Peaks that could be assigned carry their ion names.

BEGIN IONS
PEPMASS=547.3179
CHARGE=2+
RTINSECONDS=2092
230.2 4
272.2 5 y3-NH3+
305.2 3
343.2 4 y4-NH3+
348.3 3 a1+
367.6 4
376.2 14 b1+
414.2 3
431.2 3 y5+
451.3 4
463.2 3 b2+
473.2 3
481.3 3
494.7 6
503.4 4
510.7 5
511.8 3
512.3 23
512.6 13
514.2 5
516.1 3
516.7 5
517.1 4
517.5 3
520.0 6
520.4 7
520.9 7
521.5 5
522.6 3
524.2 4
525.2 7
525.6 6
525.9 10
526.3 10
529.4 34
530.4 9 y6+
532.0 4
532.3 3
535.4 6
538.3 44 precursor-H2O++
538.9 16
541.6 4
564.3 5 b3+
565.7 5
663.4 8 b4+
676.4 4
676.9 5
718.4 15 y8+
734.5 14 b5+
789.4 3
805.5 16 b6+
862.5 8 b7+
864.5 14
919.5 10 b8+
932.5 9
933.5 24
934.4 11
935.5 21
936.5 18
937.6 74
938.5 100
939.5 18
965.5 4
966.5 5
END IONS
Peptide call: [+304.2071]-ASTVAAGGR
Chance of being right: 99%
Formula: C39[13C]7H81N13[15N]2O15
Monoisotopic mass: 1092.6212 Da
Mass error: +0.0 ppm
Protein: D-alanyl-D-alanine carboxypeptidase (KY5_3125c, A0A291Q9J2)

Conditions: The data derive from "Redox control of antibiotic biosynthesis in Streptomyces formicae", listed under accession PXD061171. Sample species: Streptomyces formicae. Sample details: material: whole-cell biomass; medium: SFM agar; time: 5 days growth. Cleaved with trypsin. Setup: Orbitrap Eclipse, CID. Low-resolution MS/MS; allow 0.5 m/z on fragment masses.